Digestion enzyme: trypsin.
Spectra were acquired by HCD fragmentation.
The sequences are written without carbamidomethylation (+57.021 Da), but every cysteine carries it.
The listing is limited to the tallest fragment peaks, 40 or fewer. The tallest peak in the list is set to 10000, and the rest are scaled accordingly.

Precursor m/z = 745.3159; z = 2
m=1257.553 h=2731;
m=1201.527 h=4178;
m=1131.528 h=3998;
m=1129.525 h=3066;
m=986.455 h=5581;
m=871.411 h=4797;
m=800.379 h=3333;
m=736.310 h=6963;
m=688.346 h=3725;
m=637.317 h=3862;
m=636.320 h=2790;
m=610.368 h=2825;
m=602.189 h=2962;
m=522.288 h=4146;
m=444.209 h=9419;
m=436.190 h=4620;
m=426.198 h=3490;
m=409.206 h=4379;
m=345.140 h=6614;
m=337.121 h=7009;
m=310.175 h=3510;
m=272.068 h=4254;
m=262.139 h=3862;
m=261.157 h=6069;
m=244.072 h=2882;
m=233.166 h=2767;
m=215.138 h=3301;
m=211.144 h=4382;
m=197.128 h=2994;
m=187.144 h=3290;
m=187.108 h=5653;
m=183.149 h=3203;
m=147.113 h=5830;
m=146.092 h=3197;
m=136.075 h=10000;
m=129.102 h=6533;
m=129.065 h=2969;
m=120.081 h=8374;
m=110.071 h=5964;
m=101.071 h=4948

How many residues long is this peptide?
Length: 12 residues.

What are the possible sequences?
QCSQDAYDLFDK 99%

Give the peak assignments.
mz,ion
147.113,y1 +K
262.139,y2 +D
409.206,y3 +F
522.288,y4 +L
637.317,y5 +D
800.379,y6 +Y
871.411,y7 +A
986.455,y8 +D
1201.527,y10 +SQ
129.102,y1-H2O
272.068,b2-NH3
602.189,b5-NH3
101.071,a1
736.310,prec-H2O^2
233.166,internal LF-CO
261.157,internal LF
120.081,F immonium
136.075,Y immonium